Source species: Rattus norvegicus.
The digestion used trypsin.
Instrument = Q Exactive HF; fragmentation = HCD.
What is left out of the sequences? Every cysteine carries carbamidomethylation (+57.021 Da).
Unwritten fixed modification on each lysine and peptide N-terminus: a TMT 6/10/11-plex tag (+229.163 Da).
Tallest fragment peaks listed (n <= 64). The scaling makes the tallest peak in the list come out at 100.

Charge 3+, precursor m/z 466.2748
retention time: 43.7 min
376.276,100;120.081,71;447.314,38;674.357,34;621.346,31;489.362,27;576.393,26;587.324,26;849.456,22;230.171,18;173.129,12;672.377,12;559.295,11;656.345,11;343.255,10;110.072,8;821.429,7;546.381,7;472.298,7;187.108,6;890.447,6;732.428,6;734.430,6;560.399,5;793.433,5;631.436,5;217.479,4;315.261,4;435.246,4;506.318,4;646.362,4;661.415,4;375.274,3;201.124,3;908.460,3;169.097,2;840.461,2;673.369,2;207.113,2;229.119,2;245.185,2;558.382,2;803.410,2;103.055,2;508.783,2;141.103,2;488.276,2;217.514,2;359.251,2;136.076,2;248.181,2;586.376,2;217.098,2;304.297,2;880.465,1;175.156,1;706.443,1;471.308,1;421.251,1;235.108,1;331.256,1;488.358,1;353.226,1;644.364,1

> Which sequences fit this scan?
IEDSFSLK (very high)

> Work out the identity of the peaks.
376.276  y1
489.362  y2
245.185  y2 2+
576.393  y3
343.255  b1
472.298  b2
587.324  b3
674.357  b4
821.429  b5
908.460  b6
359.251  y1-NH3
558.382  y3-H2O
353.226  y4-H2O 2+
656.345  b4-H2O
803.410  b5-H2O
890.447  b6-H2O
315.261  a1
646.362  a4
793.433  a5
880.465  a6
173.129  internal-SL-CO
201.124  internal-SL
207.113  internal-SF-CO
217.098  internal-SF-H2O
235.108  internal-SF
120.081  F immonium
230.171  intact tag

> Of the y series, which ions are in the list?
y1, y2 and y3.

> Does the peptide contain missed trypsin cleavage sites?
The peptide contains none.

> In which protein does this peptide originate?
Ac2-248 (Serpinc1, Q7TPI9), residues 315 to 322; number of other genes with the same peptide: 1.